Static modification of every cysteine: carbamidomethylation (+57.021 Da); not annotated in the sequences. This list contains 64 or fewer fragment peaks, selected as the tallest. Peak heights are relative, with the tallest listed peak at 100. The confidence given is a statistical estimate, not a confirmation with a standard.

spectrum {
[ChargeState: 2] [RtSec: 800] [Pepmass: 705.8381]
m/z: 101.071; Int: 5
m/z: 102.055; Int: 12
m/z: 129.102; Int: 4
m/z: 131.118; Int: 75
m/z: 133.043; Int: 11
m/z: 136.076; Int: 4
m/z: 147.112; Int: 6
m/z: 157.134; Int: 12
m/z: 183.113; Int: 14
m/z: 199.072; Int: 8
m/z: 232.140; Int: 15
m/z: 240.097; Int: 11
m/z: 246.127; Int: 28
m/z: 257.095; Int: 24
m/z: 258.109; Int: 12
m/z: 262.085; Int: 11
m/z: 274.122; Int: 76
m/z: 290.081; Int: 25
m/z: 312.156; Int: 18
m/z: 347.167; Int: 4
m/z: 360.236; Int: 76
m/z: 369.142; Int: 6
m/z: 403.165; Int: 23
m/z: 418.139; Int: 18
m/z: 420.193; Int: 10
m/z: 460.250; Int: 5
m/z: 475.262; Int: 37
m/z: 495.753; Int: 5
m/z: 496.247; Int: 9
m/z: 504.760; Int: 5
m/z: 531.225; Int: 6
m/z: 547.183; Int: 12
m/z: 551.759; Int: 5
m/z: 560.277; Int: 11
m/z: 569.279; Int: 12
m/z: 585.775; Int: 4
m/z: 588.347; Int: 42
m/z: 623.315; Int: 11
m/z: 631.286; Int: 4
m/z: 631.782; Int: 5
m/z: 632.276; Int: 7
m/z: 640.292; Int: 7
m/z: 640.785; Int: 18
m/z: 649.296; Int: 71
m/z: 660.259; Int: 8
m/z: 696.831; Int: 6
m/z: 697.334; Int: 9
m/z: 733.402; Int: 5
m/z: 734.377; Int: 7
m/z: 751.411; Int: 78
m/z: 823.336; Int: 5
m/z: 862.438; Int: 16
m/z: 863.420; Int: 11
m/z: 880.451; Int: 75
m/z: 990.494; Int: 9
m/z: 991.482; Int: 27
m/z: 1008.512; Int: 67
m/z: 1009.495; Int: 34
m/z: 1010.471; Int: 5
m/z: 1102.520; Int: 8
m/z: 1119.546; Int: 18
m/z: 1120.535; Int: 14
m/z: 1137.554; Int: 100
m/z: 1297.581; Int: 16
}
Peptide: LCEQEYLDGRK
ID confidence: very high
Modified residues: only the fixed ones
Share of listed intensity explained: 78%
Cleavages seen: 9 of 10
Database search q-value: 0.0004
Source protein: Protein DIA2 (DIA2, Q08496)
Protein's organism: Saccharomyces cerevisiae
Observed mass: 1409.662 Da
Identified fragments: 101.07 [imm. Q], 102.06 [imm. E], 129.10 [y1-H2O], 133.04 [imm. C(cam)], 136.08 [imm. Y], 147.11 [y1], 240.10 [EQ-H2O internal], 246.13 [a2], 258.11 [EQ internal], 262.09 [CE-CO internal], 274.12 [b2], 290.08 [CE internal], 360.24 [y3], 403.17 [b3], 418.14 [CEQ internal], 475.26 [y4], 495.75 [y8-H2O 2+], 496.25 [y8-NH3 2+], 504.76 [y8 2+], 531.23 [b4], 547.18 [CEQE internal], 560.28 [y9-H2O 2+], 569.28 [y9 2+], 588.35 [y5], 640.29 [y10-H2O 2+], 640.79 [y10-NH3 2+], 649.30 [y10 2+], 696.83 [precursor-H2O 2+], 697.33 [precursor-H2O 2+ 13C], 733.40 [y6-H2O], 734.38 [y6-NH3], 751.41 [y6], 823.34 [b6], 862.44 [y7-H2O], 863.42 [y7-NH3], 880.45 [y7], 990.49 [y8-H2O], 991.48 [y8-NH3], 1008.51 [y8], 1119.55 [y9-H2O], 1120.54 [y9-NH3], 1137.55 [y9], 1297.58 [y10]

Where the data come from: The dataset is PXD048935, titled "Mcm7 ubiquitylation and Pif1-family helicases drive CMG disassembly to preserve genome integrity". The sample derives from Saccharomyces cerevisiae. Conditions of this sample: strain: W303 background; material: cell extract immunoprecipitate; time: mid S-phase; extract: IgG immunoprecipitation, gel lane cut into 40 slices. Proteolytic enzyme: trypsin. Analysis was carried out on Orbitrap Exploris 480.